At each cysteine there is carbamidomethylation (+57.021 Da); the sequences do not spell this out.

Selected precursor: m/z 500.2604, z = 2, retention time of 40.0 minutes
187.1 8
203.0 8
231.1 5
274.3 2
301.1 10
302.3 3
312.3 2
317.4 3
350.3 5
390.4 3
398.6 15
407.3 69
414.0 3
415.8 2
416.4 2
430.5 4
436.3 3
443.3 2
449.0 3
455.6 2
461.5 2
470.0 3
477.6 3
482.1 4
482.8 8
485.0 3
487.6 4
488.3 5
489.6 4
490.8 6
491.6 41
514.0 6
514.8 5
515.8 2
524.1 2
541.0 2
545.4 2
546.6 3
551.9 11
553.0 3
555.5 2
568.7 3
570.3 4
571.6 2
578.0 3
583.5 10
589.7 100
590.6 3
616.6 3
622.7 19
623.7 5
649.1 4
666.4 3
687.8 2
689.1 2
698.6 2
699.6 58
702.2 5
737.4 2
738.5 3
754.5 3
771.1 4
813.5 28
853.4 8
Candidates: {"GENPGDIAVK": "99%"}
Elemental formula: C42H70N12O16 | Calculated mass: 998.5033 Da | Intensity explained: 46% | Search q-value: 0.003 | Neutral mass: 998.506 Da | Order not shown by the fragments: G1-E2, P4-G5
Matched peaks:
- b(2), 187.1
- b(3), 301.1
- y(3), 317.4
- y(8)-H2O²⁺, 398.6
- y(8)²⁺, 407.3
- precursor-H2O²⁺, 491.6
- y(5), 545.4
- b(6), 570.3
- b(7)-NH3, 666.4
- y(7), 699.6
- b(8)-NH3, 737.4
- b(8), 754.5
- y(8), 813.5
- b(9), 853.4

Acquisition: The sample: material: root nodule bacteroids. Protease used: trypsin. The measurements used LTQ Orbitrap as the mass spectrometer and CID for fragmentation. Expect fragment mass errors of up to 0.5 m/z.